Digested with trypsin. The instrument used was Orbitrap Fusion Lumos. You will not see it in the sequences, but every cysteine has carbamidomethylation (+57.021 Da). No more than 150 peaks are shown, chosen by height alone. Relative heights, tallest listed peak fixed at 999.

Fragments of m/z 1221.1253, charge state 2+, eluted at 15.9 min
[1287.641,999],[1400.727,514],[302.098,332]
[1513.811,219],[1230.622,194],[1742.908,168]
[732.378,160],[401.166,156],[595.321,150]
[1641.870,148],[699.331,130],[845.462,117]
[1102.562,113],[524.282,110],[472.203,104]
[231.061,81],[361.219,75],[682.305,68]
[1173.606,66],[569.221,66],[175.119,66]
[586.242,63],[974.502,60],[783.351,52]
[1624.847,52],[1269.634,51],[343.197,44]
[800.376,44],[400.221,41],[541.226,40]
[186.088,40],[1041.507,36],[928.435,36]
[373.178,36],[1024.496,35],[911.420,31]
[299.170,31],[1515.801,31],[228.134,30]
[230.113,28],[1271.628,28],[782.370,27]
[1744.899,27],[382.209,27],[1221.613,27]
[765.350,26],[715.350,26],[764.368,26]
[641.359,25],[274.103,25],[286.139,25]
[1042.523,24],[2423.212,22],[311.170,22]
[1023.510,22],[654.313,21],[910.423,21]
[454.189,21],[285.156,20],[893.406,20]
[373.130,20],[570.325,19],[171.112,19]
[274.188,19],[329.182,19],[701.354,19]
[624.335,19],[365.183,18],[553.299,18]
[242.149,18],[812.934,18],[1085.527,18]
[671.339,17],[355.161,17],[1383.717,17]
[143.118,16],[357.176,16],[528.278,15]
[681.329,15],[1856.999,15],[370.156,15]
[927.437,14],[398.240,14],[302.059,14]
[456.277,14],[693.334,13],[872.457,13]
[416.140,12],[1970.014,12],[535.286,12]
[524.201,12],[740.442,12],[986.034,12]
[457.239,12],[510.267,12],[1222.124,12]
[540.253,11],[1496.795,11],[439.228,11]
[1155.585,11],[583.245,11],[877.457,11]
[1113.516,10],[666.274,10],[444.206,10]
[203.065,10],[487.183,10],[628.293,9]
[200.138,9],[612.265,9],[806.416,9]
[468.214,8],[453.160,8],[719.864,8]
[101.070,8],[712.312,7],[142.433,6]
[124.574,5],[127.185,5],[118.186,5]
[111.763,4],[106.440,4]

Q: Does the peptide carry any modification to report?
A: Modifications to report: none.

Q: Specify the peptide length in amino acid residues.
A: Residue count: 23.

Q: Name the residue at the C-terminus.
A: R, arginine.

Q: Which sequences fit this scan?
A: DDAVANLTQLIGGAQELHAYSVR (0.99)

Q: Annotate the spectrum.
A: Imm-Q (101.070), AV-CO internal (143.118), AV internal (171.112), y1 (175.119), AN internal (186.088), NL-CO internal (200.138), a2 (203.065), NL internal (228.134), TQ internal (230.113), b2 (231.061), QL internal (242.149), a3 (274.103), y2 (274.188), VAN internal (285.156), DAV internal (286.139), ANL internal (299.170), b3 (302.098), NLT-H2O internal (311.170), NLT internal (329.182), LTQ internal (343.197), DAVA internal (357.176), y3 (361.219), VANL internal (398.240), ANLT internal (400.221), b4 (401.166), a5 (444.206), b5-H2O (454.189), NLTQ internal (457.239), b5 (472.203), y4 (524.282), b6-NH3 (569.221), b6 (586.242), y5 (595.321), a7 (671.339), b7-NH3 (682.305), b7 (699.331), y6-NH3 (715.350), y6 (732.378), b8-H2O (782.370), b8-NH3 (783.351), b8 (800.376), y7 (845.462), b9-H2O (910.423), b9 (928.435), y8 (974.502), b10-H2O (1023.510), b10-NH3 (1024.496), y9-NH3 (1085.527), y9 (1102.562), y10-H2O (1155.585), y10 (1173.606), y11 (1230.622), y12-H2O (1269.634), y12 (1287.641), y13 (1400.727), y14-NH3 (1496.795), y14 (1513.811), y15-NH3 (1624.847), y15 (1641.870), y16 (1742.908)

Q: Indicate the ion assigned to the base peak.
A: m/z 1287.641 = y12; the last 12 residues (GGAQELHAYSVR), charge 1+.